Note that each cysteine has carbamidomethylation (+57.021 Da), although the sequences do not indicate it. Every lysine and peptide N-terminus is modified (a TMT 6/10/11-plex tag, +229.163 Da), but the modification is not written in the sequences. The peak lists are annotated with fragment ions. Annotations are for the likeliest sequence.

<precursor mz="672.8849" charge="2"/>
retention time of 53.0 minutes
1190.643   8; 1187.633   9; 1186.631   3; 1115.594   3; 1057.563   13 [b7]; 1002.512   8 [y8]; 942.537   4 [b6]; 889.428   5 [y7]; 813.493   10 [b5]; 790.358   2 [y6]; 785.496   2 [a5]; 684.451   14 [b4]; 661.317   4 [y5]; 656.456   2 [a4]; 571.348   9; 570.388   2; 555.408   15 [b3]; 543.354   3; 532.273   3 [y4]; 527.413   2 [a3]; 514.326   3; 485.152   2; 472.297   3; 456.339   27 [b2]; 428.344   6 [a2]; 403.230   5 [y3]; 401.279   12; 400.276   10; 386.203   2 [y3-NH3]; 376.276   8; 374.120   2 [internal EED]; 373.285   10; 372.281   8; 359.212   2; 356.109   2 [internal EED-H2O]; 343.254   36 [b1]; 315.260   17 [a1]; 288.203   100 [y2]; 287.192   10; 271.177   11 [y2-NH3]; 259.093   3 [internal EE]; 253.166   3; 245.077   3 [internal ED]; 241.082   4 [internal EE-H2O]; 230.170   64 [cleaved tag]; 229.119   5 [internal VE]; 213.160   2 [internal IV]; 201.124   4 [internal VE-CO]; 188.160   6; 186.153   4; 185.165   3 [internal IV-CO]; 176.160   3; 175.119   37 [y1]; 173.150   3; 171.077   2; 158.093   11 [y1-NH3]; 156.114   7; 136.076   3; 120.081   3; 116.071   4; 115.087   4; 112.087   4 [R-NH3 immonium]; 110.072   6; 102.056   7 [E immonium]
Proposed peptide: LIVEEEDLR (99%)
Chemical formula: C56[13C]4H102N13[15N]O20
Theoretical neutral mass: 1343.7499 Da
Precursor mass error: +3.9 ppm
Backbone bonds with an ion: 8 of 8
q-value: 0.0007
Termini: one end was not made by the enzyme

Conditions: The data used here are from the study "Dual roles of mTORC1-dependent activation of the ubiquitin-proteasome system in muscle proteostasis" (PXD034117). Material from Mus musculus was analysed. Proteolysis was carried out with trypsin. MS used: Q Exactive HF.